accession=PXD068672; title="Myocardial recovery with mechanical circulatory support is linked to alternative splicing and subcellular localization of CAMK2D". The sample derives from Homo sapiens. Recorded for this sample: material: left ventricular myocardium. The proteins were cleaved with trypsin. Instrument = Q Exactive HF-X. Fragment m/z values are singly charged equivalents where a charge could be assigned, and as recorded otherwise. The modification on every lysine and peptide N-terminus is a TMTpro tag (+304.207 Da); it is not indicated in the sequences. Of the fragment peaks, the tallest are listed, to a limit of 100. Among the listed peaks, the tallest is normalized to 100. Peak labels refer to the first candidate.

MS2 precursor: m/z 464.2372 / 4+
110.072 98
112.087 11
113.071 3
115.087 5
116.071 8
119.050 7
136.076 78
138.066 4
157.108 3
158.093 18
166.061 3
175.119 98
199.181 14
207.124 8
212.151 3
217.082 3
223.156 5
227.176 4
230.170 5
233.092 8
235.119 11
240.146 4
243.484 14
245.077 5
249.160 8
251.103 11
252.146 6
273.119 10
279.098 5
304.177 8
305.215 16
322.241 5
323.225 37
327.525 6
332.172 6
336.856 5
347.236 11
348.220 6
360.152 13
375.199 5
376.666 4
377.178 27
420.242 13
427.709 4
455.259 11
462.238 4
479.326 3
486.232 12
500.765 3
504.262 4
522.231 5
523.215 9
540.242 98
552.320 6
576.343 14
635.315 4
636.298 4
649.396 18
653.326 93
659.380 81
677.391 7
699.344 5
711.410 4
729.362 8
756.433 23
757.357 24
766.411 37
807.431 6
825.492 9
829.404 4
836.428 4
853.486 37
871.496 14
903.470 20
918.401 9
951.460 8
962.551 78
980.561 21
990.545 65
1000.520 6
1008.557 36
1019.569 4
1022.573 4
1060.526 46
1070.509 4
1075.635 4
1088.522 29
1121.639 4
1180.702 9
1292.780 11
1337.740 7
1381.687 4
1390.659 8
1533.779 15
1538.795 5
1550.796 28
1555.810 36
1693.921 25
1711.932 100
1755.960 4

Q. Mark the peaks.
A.
y4: 540.242
y1: 175.119
imm(H): 110.072
y5: 653.326
b3-H3PO4: 659.380
imm(Y): 136.076
b6-H3PO4: 990.545
a6: 1060.526
b5-H3PO4: 853.486
y6: 766.411
b6: 1088.522
y3: 377.178
b3: 757.357
b4-H3PO4: 756.433
y7: 903.470
y1-NH3: 158.093
cleaved tag: 305.215
b2: 576.343
internal-LL-CO: 199.181
y3-NH3: 360.152
b1: 420.242
internal-PH: 235.119
imm(R-NH3): 112.087
internal-YS: 251.103
y2-NH3: 273.119
y4-NH3: 523.215
a3: 729.362
internal-PH-CO: 207.124
b5: 951.460
internal-YS-H2O: 233.092
internal-PPH: 332.172
y8: 1000.520
b7-H3PO4++: 552.320
y6-NH3++: 375.199
y4-H2O: 522.231
y5-H2O: 635.315
b6-H2O: 1070.509
y5-NH3: 636.298
internal-LL: 227.176
b4++: 427.709
y1-H2O: 157.108
y8++: 500.765

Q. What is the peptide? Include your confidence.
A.
1. DRT[Phospho]PPHLLYSDR - 99%